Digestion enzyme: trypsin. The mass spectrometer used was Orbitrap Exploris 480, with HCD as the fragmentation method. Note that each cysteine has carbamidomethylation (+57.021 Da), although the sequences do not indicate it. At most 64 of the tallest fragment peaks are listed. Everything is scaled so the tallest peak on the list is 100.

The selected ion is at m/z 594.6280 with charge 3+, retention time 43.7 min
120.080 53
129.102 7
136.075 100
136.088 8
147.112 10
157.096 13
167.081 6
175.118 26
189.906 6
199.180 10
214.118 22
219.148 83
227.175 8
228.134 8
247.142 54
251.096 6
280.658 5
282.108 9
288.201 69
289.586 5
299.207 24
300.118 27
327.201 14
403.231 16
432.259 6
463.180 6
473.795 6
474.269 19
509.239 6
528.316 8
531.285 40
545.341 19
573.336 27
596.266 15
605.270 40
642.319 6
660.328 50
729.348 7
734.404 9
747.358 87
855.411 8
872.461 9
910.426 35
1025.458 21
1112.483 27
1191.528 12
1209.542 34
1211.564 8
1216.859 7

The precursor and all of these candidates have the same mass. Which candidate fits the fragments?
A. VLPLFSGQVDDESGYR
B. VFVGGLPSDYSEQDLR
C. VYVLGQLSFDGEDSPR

Answer: B (VFVGGLPSDYSEQDLR). Matched b and y ions per candidate: 1 for A, 13 for B and 1 for C.

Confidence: 99%
Annotation: y1 (175.118) | y2 (288.201) | y4 (531.285) | y5 (660.328) | y6 (747.358) | y7 (910.426) | y8 (1025.458) | y9 (1112.483) | y10 (1209.542) | y10++ (605.270) | b2 (247.142) | b4 (403.231) | b6 (573.336) | y5-H2O (642.319) | y6-H2O (729.348) | y10-H2O (1191.528) | y10-H2O++ (596.266) | a2 (219.148) | a6 (545.341) | int(VG-CO) (129.102) | int(VG) (157.096) | int(VGG) (214.118) | int(GGL) (228.134) | int(PSD-H2O) (282.108) | int(PSD) (300.118) | int(VGGL) (327.201) | int(PSDY) (463.180) | imm. F (120.080) | imm. Y (136.075)